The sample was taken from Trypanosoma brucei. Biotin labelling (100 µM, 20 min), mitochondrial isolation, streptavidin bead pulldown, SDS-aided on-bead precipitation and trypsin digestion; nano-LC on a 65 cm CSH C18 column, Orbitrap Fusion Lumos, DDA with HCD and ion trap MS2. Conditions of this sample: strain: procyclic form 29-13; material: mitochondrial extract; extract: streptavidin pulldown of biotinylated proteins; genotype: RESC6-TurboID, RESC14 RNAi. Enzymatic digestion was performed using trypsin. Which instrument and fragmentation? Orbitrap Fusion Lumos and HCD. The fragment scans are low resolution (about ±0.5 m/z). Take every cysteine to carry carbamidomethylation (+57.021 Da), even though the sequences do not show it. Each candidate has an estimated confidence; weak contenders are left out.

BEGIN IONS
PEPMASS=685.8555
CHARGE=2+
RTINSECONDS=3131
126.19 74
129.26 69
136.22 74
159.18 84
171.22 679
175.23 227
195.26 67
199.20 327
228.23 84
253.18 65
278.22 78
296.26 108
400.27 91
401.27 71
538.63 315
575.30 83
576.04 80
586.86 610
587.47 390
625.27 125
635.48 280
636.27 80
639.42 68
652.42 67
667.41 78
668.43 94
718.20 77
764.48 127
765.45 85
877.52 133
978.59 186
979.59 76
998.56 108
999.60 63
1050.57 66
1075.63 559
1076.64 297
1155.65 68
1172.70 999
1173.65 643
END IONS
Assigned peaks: y1 175.23 | y5 635.48 | y6 764.48 | y7 877.52 | y8 978.59 | y9 1075.63 | y9 2+ 538.63 | y10 1172.70 | y10 2+ 586.86 | b2 199.20 | b3 296.26 | y10-NH3 1155.65 | b3-H2O 278.22 | a2 171.22 | y8 isotope 979.59 | y9 isotope 1076.64 | y10 isotope 1173.65
Proposed sequence: TPPPTLETIMDR - secure, 99%
Modifications: none; Theoretical neutral mass: 1369.6912 Da; Precursor error: +3.9 ppm; Share of listed intensity explained: 73%; Bond coverage: 7 of 11; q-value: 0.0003; Taxon: Trypanosoma brucei; Residues the ladder does not order: T1-P2, T8-D11